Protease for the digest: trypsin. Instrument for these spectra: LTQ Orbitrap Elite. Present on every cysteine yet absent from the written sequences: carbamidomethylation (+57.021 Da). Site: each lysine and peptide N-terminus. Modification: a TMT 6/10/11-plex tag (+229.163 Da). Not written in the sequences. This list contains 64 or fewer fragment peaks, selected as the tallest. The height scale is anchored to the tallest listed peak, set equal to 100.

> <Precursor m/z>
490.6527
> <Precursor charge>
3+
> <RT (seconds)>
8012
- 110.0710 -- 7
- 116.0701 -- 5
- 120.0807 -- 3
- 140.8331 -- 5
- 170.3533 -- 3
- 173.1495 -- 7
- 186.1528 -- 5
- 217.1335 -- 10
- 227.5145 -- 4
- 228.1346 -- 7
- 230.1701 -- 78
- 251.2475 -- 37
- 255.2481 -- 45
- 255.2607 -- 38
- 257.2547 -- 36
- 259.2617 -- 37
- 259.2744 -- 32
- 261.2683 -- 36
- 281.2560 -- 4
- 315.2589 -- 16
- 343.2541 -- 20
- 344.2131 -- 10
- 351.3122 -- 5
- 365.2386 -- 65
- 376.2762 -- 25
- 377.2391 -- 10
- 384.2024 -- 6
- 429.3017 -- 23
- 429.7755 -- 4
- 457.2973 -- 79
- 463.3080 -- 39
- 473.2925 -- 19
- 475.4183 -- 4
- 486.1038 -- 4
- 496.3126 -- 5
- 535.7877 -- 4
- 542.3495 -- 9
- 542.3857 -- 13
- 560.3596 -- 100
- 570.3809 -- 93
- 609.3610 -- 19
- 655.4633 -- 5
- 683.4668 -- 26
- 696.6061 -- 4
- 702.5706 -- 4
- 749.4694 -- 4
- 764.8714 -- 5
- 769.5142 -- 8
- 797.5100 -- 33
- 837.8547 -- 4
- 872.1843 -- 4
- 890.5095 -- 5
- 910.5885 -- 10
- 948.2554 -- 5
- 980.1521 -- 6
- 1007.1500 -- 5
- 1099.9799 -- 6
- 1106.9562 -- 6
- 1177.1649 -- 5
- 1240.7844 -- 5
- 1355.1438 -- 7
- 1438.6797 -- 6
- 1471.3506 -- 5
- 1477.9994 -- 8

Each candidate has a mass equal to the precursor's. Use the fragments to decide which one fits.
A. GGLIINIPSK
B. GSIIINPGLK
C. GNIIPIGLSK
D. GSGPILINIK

A (GGLIINIPSK). A count of matched b and y ions gives 9 for A, 1 for B, 2 for C and 1 for D.

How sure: 0.99
Ion assignments: cleaved tag 230.1701; b2+ 344.2131; y1+ 376.2762; a3+ 429.3017; b3+ 457.2973; y2+ 463.3080; y3-H2O+ 542.3495; a4+ 542.3857; y3+ 560.3596; b4+ 570.3809; b5+ 683.4668; a6+ 769.5142; b6+ 797.5100; b7+ 910.5885